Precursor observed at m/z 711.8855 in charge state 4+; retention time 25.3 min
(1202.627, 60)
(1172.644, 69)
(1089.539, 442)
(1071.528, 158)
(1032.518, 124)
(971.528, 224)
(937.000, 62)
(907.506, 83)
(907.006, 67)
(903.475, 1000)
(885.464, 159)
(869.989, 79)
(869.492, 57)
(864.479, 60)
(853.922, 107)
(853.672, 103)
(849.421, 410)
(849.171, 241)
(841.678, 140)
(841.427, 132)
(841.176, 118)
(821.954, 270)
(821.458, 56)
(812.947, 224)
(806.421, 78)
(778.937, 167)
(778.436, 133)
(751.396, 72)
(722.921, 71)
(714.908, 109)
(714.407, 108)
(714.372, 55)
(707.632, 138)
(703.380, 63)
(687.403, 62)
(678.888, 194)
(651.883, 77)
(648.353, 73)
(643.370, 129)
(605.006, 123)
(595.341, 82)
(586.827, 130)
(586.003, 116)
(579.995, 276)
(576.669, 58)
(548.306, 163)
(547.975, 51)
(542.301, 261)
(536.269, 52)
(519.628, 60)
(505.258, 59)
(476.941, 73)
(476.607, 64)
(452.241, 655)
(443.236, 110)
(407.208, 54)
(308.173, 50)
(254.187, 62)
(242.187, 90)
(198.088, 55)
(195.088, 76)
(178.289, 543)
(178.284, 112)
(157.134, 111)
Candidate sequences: no confident match
Precursor neutral mass: 2843.513 Da

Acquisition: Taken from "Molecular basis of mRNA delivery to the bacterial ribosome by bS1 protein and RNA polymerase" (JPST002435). The sample is from Escherichia coli. Whole-cell cross-linking of E. coli, RpoB pull-down, digestion, peptide size-exclusion chromatography fractionation; LC-MS/MS on Orbitrap Fusion Lumos. Sample details: fraction: peptide SEC fraction 6. The digestion used trypsin. Instrument and fragmentation method: Orbitrap Fusion Lumos, HCD.